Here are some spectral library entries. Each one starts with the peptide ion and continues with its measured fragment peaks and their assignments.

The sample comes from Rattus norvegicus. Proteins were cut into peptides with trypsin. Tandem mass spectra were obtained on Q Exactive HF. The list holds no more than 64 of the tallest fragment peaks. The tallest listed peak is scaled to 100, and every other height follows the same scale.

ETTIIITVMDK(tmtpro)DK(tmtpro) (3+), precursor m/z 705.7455
110.071 14
120.081 10
185.092 9
187.144 20 int. TI-CO
195.076 23
199.181 14 int. II-CO
213.087 19 b2-H2O
215.139 18 int. TI
227.176 10 int. II
230.170 23
278.114 20
296.124 27
298.176 8
305.215 19 whole tag
314.135 83 b3-H2O
323.225 11
328.223 10 int. TII
332.146 27 b3
381.213 10
388.288 13
399.224 18
409.208 16
417.235 12 a4
427.219 47 b4-H2O
433.273 15
445.229 22 b4
451.320 65 y1
504.310 11
540.303 12 b5-H2O
558.313 9 b5
564.404 25
566.347 18 y2
635.442 10
690.391 14
733.406 8
747.414 10
843.530 11
876.454 13
957.555 9
959.570 10
994.518 9
998.650 31 y3
1084.582 12
1088.595 34
1107.605 9
1113.676 30 y4
1151.510 15
1187.662 21
1244.718 71 y5
1249.756 36
1254.776 29
1283.695 12
1288.712 59
1343.786 46 y6
1396.780 13
1401.796 62
1409.888 74
1444.833 100 y7
1514.881 37
1557.917 80 y8
1671.002 45 y9
1953.099 25
1957.113 35
2114.238 14
Reliability: almost certain, 99%

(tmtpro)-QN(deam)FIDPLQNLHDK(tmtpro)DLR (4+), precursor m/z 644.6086
110.071 20 imm. H
120.081 69 imm. F
136.076 10
159.092 9
175.119 16 y1
183.149 16 int. PL-CO
211.144 5 int. PL
213.087 4 int. DP
229.118 7 int. ID
230.170 9
235.108 10
288.203 70 y2
305.215 16 whole tag
323.225 8
405.278 4 a1
433.273 38 b1
451.320 21
475.320 5
531.274 4 b2-NH3
547.317 18
548.299 60 b2
548.370 5
566.349 4
574.389 5
580.362 5
665.325 5
667.373 15 a3
694.385 9
695.369 93 b3
703.385 5 int. PLQNLH
789.480 6
808.453 12 b4
835.534 10 y4
923.480 47 b5
950.560 10 y5
1001.511 8
1087.619 26 y6
1128.698 10
1133.717 7
1138.584 7
1155.603 7
1158.623 9
1200.703 17 y7
1268.677 5
1270.666 5
1287.686 10
1288.702 17
1314.743 33 y8
1325.722 5
1365.743 20
1425.779 24 y9-NH3
1442.802 43 y9
1480.788 6
1492.804 12
1496.816 29
1521.850 5
1555.885 23 y10
1566.863 5
1612.843 9
1635.913 14 y11-NH3
1652.938 100 y11
1767.963 25 y12
1841.000 5
1882.053 4
Reliability: almost certain, 99%